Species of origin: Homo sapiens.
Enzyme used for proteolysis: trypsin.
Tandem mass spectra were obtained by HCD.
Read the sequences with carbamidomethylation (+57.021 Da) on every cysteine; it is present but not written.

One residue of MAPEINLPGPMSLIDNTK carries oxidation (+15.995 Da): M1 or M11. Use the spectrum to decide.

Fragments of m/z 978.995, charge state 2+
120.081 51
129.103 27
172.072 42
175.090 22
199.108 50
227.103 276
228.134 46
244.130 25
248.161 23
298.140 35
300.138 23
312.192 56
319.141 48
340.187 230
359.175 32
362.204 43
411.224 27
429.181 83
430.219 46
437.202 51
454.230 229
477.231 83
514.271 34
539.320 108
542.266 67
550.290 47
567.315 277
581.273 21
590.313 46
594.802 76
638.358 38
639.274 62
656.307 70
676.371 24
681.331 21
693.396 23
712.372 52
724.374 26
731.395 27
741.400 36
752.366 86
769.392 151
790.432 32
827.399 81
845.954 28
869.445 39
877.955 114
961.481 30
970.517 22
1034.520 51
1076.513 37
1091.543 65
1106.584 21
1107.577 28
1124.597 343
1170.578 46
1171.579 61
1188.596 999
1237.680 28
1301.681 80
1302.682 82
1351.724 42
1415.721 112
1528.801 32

MAPEINLPGPM[+15.9949]SLIDNTK, with M11 as the site. b(7) at 769.392, y(16)++ at 877.955 and y(11) at 1188.596 can be matched with the modification on M11, but not with it on M1.

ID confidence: very high, 99%
Peak labels:
129.103,y(1)-H2O
175.090,a(2)
199.108,int PE-CO
227.103,int PE
228.134,int IN
248.161,y(2)
298.140,int APE
300.138,b(3)
340.187,int PEI
362.204,y(3)
411.224,int APEI
429.181,b(4)
454.230,int PEIN
477.231,y(4)
514.271,a(5)
542.266,b(5)
567.315,int PEINL
590.313,y(5)
594.802,y(11)++
656.307,b(6)
741.400,a(7)
752.366,b(7)-NH3
769.392,b(7)
790.432,y(7)
845.954,y(16)-CH4SO++
869.445,y(16)-NH3++
877.955,y(16)++
970.517,y(9)-CH4SO
1034.520,y(9)
1091.543,y(10)
1124.597,y(11)-CH4SO
1170.578,y(11)-H2O
1171.579,y(11)-NH3
1188.596,y(11)
1237.680,y(12)-CH4SO
1301.681,y(12)
1302.682,y(12) iso1
1351.724,y(13)-CH4SO
1415.721,y(13)
1528.801,y(14)